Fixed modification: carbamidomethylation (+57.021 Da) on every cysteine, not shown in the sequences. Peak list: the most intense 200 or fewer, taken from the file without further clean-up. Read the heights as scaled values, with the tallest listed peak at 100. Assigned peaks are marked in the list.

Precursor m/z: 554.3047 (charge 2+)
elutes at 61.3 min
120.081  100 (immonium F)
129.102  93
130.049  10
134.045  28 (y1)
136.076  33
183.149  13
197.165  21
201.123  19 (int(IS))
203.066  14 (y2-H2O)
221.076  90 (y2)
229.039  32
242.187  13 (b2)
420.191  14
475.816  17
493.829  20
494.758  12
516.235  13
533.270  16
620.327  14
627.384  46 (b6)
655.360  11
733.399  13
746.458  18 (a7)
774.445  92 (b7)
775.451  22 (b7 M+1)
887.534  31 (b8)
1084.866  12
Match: KIISGQFLSD
Confidence: 99%
PTMs: none
Elemental formula: C50H82N12O16
Monoisotopic mass: 1106.5972 Da
Error: -2.1 ppm
Backbone bonds with an ion: 5 of 9
From protein: 1-phosphatidylinositol 4,5-bisphosphate phosphodiesterase beta-1 (PLCB1, Q9NQ66)
Taxon: Homo sapiens
Neutral mass: 1106.595 Da

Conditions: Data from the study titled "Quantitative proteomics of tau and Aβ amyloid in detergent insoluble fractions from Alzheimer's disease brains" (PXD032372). Biological source: Homo sapiens. Conditions of this sample: material: frontal cortex; clinical group: Alzheimer's disease. Protein cleavage by Lys-N. MS instrument: Orbitrap Eclipse | fragmentation: HCD.